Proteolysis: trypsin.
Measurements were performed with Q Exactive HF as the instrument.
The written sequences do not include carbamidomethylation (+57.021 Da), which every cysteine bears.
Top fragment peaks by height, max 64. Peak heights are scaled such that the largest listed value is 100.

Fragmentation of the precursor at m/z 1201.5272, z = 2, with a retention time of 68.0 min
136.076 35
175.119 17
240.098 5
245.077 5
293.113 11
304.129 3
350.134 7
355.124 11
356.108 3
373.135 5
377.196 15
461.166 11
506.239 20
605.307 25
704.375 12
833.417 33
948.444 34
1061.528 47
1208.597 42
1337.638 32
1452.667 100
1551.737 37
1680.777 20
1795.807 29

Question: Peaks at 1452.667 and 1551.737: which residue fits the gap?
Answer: That is a gap of 99.070, so it matches valine (V) (residue mass 99.068).

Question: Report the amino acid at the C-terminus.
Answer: Arginine [R].

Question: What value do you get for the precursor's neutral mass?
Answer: From (m/z − 1.00728) × 2 we get 2401.040 Da.

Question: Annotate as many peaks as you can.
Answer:
ion	m/z
immonium Y	136.076
y1	175.119
DE internal	245.077
YE internal	293.113
b3	350.134
EQD-H2O internal	355.124
EQD internal	373.135
y3	377.196
b4-H2O	461.166
y4	506.239
y5	605.307
y6	704.375
y7	833.417
y8	948.444
y9	1061.528
y10	1208.597
y11	1337.638
y12	1452.667
y13	1551.737
y14	1680.777
y15	1795.807

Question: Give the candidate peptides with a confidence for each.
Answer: EGYEQDEVDEFLDEVVEAMR, confident, 99%

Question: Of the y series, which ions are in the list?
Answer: y1, y3, y4, y5, y6, y7, y8, y9, y10, y11, y12, y13, y14 and y15.

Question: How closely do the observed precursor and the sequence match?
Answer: From the calculated m/z, 1201.5207, an error of +5.4 ppm follows.

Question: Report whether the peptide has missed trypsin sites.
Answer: The peptide contains none.

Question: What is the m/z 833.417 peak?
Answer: That peak, m/z 833.417, is y7: the last 7 residues (EVVEAMR), charge 1+.